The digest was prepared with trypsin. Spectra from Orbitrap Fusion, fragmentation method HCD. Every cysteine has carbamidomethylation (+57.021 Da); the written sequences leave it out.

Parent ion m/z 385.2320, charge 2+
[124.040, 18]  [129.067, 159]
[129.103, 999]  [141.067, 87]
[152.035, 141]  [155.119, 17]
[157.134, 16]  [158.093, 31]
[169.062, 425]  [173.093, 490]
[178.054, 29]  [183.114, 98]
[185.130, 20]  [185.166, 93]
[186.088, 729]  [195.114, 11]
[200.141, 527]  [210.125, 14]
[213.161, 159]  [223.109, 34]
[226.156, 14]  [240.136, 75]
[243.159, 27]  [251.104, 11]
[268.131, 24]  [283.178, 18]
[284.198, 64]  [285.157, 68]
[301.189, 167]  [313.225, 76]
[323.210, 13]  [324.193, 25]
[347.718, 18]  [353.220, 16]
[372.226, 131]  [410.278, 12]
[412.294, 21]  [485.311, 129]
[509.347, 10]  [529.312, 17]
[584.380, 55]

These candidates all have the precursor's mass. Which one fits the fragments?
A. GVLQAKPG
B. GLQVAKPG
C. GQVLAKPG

C
Totals of matched b and y ions: 4 for A, 4 for B and 9 for C.

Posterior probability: 99%
Identified fragments: 173.093 [y2+], 301.189 [y3+], 372.226 [y4+], 485.311 [y5+], 243.159 [y5++], 584.380 [y6+], 186.088 [b2+], 285.157 [b3+], 347.718 [b7++], 283.178 [y3-H2O+], 169.062 [b2-NH3+], 268.131 [b3-NH3+], 158.093 [a2+], 157.134 [internal LA-CO], 185.130 [internal LA], 185.166 [internal VL-CO], 200.141 [internal AK], 213.161 [internal VL], 226.156 [internal KP], 284.198 [internal VLA], 313.225 [internal LAK], 410.278 [internal LAKP], 412.294 [internal VLAK]